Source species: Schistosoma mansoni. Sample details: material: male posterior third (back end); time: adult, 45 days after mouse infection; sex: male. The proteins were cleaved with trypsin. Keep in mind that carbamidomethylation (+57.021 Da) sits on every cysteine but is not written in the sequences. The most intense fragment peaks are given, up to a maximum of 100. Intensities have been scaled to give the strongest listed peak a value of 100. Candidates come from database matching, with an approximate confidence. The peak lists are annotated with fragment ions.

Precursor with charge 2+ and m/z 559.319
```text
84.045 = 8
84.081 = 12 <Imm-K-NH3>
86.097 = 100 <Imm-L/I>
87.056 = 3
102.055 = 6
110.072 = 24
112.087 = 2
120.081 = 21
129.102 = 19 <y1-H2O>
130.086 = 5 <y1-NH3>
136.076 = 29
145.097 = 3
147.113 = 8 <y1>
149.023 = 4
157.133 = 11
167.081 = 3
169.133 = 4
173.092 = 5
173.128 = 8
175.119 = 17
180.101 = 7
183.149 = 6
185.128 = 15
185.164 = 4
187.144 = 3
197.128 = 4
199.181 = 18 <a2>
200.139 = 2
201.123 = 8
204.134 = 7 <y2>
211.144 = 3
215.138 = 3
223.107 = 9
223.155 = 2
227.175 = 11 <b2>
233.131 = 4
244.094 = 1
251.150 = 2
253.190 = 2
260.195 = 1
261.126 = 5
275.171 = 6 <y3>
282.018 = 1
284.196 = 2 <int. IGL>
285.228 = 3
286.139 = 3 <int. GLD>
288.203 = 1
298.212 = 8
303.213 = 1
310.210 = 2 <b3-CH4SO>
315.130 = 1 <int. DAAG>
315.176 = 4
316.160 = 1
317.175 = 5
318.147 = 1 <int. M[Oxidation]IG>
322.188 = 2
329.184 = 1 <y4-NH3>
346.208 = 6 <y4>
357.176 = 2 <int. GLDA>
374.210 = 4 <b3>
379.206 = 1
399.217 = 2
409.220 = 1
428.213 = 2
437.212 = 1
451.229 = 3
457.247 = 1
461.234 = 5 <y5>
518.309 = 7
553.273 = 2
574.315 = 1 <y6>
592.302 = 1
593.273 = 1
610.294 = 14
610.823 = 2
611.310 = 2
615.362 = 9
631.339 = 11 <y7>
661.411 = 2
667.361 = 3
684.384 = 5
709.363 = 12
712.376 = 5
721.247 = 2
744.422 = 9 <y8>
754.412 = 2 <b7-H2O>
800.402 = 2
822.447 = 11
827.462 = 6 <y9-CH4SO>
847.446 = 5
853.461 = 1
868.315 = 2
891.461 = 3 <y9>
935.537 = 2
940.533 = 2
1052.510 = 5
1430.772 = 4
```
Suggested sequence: ILM[Oxidation]IGLDAAGK [leaning]; alternatively ILM[Oxidation]LGLDAAGK [doubtful]
The I/L forms fit the peaks equally well.
Measured neutral mass: 1116.623 Da